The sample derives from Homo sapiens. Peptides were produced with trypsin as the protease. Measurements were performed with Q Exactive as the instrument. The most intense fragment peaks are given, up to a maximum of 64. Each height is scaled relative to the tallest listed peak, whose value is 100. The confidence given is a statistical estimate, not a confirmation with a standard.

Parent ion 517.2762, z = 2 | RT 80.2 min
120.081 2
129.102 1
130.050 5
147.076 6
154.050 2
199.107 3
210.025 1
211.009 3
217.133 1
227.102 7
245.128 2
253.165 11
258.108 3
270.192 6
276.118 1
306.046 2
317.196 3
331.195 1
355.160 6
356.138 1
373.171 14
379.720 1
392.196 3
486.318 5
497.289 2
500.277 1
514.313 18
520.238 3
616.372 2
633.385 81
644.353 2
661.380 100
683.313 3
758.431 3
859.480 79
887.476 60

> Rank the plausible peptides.
IRPFFPQ(+0.98)Q
Match probability: 0.99
Close rivals: nothing close

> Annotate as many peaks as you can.
imm F (120.08); y1-NH3 (130.05); y1 (147.08); int. PQ(+0.98)-CO (199.11); int. PF-CO (217.13); int. PQ(+0.98) (227.10); int. PF (245.13); b2-NH3 (253.17); y2-H2O (258.11); b2 (270.19); y2 (276.12); b5^2+ (331.20); y3-H2O (355.16); y3 (373.17); b6^2+ (379.72); int. PFF (392.20); a4 (486.32); b4-NH3 (497.29); b4 (514.31); y4 (520.24); a5 (633.39); b5-NH3 (644.35); b5 (661.38); b6 (758.43); a7 (859.48); b7 (887.48)

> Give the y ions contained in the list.
y1, y2, y3 and y4.

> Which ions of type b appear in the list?
b2, b4, b5, b6 and b7.

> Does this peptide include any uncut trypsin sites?
None.